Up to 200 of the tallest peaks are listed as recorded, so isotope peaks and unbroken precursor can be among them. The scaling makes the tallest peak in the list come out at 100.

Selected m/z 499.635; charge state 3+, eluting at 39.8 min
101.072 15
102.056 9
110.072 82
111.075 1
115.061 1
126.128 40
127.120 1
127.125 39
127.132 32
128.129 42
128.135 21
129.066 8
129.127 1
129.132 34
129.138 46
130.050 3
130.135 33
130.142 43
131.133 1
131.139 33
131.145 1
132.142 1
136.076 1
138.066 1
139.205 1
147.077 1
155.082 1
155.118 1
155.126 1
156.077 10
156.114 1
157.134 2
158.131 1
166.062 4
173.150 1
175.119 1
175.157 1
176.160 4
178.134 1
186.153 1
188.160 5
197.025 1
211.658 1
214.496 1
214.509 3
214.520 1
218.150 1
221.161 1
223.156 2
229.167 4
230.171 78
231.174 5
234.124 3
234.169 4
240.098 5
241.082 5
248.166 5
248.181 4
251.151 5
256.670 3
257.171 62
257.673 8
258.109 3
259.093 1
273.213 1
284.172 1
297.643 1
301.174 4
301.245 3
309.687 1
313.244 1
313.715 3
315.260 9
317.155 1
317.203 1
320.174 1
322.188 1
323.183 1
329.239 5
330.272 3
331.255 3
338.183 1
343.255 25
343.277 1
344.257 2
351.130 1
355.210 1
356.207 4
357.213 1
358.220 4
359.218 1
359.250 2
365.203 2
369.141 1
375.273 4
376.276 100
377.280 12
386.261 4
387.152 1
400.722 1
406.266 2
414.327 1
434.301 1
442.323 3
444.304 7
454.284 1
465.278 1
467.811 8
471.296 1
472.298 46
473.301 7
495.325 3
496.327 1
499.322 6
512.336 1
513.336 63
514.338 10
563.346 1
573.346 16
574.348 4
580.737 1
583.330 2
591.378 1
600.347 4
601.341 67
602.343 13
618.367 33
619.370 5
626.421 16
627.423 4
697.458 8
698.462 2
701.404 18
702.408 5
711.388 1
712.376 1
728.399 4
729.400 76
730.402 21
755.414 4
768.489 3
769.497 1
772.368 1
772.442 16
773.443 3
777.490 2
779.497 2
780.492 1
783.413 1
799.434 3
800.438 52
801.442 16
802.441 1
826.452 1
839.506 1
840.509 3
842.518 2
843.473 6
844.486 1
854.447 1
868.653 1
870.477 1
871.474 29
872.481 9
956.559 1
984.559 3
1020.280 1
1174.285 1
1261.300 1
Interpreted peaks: 376.28 is y1 +K(tmt) | 513.34 is y2 +H | 257.17 is y2++ | 626.42 is y3 +L | 313.72 is y3++ | 697.46 is y4 +A | 768.49 is y5 +A | 343.26 is b1 +(tmt)-L | 472.30 is b2 +E | 601.34 is b3 +E | 729.40 is b4 +Q | 800.44 is b5 +A | 871.47 is b6 +A | 984.56 is b7 +L | 359.25 is y1-NH3 | 495.33 is y2-H2O | 454.28 is b2-H2O | 583.33 is b3-H2O | 711.39 is b4-H2O | 712.38 is b4-NH3 | 783.41 is b5-NH3 | 854.45 is b6-NH3 | 315.26 is a1 | 444.30 is a2 | 573.35 is a3 | 701.40 is a4 | 772.44 is a5 | 843.47 is a6 | 956.56 is a7 | 223.16 is internal LH-CO | 240.10 is internal EQ-H2O | 241.08 is internal EE-H2O | 251.15 is internal LH | 258.11 is internal EQ | 259.09 is internal EE | 322.19 is internal ALH | 369.14 is internal EEQ-H2O | 387.15 is internal EEQ | 101.07 is imm. Q | 102.06 is imm. E | 110.07 is imm. H | 230.17 is cleaved tag | 126.13 is tag reporter | 127.12 is tag reporter | 127.13 is tag reporter | 127.13 is tag reporter | 128.13 is tag reporter | 128.14 is tag reporter | 129.13 is tag reporter | 129.13 is tag reporter | 129.14 is tag reporter | 130.14 is tag reporter | 130.14 is tag reporter | 131.13 is tag reporter | 131.14 is tag reporter | 131.15 is tag reporter | 111.08 is imm. H isotope | 132.14 is tag reporter isotope | 231.17 is cleaved tag isotope | 257.67 is y2++ isotope | 344.26 is b1 isotope | 377.28 is y1 isotope | 473.30 is b2 isotope | 496.33 is y2-H2O isotope | 514.34 is y2 isotope | 574.35 is a3 isotope | 602.34 is b3 isotope | 627.42 is y3 isotope | 698.46 is y4 isotope | 702.41 is a4 isotope | 730.40 is b4 isotope | 769.50 is y5 isotope | 773.44 is a5 isotope | 801.44 is b5 isotope | 802.44 is b5 2nd isotope | 872.48 is b6 isotope
Proposed sequence: (tmt)-LEEQAALHK(tmt)
How sure: 99%
Alternative assignments: -
Modifications: a TMT 6/10/11-plex tag on the N-terminus and a TMT 6/10/11-plex tag on K9; Elemental formula: C61[13C]8H115N15[15N]2O19; Monoisotopic mass: 1495.8764 Da; Share of listed intensity explained: 85%; Protein's organism: Mus musculus; Observed mass: 1495.883 Da; Order not shown by the fragments: none

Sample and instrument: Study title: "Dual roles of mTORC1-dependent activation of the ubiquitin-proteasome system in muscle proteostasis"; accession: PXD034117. Species: Mus musculus. The sample: material: skeletal muscle. The proteins had been digested by trypsin. Which instrument? Q Exactive HF.